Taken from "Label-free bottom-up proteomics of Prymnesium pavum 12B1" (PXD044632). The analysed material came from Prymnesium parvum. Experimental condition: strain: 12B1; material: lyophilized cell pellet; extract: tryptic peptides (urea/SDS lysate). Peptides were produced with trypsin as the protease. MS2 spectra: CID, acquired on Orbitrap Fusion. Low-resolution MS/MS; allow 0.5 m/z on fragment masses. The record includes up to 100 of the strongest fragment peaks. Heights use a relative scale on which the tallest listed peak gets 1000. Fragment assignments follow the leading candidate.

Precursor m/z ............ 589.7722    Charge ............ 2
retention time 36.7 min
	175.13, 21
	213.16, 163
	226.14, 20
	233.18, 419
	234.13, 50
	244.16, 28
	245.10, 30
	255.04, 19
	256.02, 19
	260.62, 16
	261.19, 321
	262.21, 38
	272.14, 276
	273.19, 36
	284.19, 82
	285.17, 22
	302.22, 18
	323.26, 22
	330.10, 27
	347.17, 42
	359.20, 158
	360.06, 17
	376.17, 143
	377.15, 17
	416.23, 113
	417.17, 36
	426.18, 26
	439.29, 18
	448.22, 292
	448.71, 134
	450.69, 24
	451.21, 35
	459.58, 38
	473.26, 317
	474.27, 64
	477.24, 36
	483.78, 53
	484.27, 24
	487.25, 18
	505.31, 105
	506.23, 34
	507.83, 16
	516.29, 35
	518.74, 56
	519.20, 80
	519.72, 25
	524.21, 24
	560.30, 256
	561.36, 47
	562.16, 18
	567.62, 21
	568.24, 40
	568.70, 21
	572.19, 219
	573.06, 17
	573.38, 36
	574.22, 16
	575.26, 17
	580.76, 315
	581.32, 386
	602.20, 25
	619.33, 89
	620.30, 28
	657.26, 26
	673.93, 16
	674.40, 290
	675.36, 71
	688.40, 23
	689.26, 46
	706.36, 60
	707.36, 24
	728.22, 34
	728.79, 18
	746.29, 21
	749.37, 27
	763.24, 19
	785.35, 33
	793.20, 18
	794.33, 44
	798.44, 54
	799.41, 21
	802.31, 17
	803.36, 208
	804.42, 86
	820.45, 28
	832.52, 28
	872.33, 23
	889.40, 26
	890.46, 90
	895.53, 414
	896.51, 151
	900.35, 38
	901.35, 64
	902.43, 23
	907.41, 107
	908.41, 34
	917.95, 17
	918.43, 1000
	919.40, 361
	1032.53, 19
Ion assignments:
y1 175.13
y2 272.14
y3 359.20
y4 416.23
y5 473.26
y6 560.30
y7 674.40
y8 803.36
y9 918.43
y10(2+) 516.29
b2 261.19
b3 376.17
b4 505.31
b5 619.33
b6 706.36
b8 820.45
b9 907.41
y8-18 785.35
y9-18 900.35
y9-17 901.35
b5-17 602.20
b6-18 688.40
b6-17 689.26
b7-17 746.29
b9-18 889.40
b9-17 890.46
a2 233.18
a4 477.24
p-18(2+) 580.76
y3 13C 360.06
b3 13C 377.15
y4 13C 417.17
y5 13C 474.27
b4 13C 506.23
y6 13C 561.36
b5 13C 620.30
y7 13C 675.36
b6 13C 707.36
y8 13C 804.42
y9-17 13C 902.43
b9 13C 908.41
y9 13C 919.40
Proposed peptide: FLDENSGGSPR [99%]
Mods: none; Monoisotopic mass: 1177.5364 Da; Precursor mass error: -5.5 ppm; Backbone bonds with an ion: 10 of 10; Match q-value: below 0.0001; Protein: Uncharacterized protein (AB1Y20_006439, A0AB34IY52); Organism: Prymnesium parvum; Precursor neutral mass: 1177.530 Da; Residues whose order the peaks leave open: none